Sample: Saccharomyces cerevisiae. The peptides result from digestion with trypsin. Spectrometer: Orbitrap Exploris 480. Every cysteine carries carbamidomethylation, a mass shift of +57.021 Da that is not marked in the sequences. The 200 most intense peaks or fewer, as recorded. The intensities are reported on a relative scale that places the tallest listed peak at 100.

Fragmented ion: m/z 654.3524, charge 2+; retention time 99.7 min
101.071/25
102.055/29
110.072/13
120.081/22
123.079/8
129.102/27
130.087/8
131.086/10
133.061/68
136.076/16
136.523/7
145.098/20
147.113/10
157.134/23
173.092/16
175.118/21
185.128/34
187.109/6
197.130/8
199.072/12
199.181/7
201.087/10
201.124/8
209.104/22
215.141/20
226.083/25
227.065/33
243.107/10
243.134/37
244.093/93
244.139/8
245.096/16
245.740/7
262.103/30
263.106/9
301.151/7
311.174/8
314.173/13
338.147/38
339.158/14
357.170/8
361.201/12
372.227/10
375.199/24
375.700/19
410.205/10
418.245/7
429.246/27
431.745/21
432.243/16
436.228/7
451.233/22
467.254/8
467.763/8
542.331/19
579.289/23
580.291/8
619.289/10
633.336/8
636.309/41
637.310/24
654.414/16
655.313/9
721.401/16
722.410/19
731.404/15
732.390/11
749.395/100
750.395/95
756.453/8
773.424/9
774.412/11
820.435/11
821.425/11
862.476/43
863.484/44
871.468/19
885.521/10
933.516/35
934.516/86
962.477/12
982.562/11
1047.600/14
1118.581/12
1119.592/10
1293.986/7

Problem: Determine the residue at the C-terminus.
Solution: Asparagine [N].

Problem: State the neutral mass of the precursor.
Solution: First m/z − 1.00728, then × 2: 1306.690 Da.

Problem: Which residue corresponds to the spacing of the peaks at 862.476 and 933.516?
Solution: Peak-to-peak difference 71.040; matches alanine (A), residue mass 71.037.

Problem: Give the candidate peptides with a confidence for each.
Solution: {"AHEIQGIIALEN": "confident"}

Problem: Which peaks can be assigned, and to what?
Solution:
ion	m/z
immonium Q	101.071
immonium E	102.055
immonium H	110.072
y1	133.061
b2	209.104
y2-18	244.093
y2-18 13C	245.096
y2	262.103
y2 13C	263.106
ALE internal	314.173
b3	338.147
y3-18	357.170
b7^2	375.199
b7^2 13C	375.700
b8^2	431.745
b8^2 13C	432.243
b4	451.233
b9^2	467.254
b5	579.289
b5 13C	580.291
b6-17	619.289
b6	636.309
b6 13C	637.310
a7	721.401
b7	749.395
b7 13C	750.395
b8	862.476
b8 13C	863.484
b9	933.516

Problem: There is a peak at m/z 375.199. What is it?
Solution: m/z: 375.199 | Ion: b7^2 | Description: the first 7 residues (AHEIQGI), charge 2+

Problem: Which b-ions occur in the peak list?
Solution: b2, b3, b4, b5, b6, b7, b8 and b9.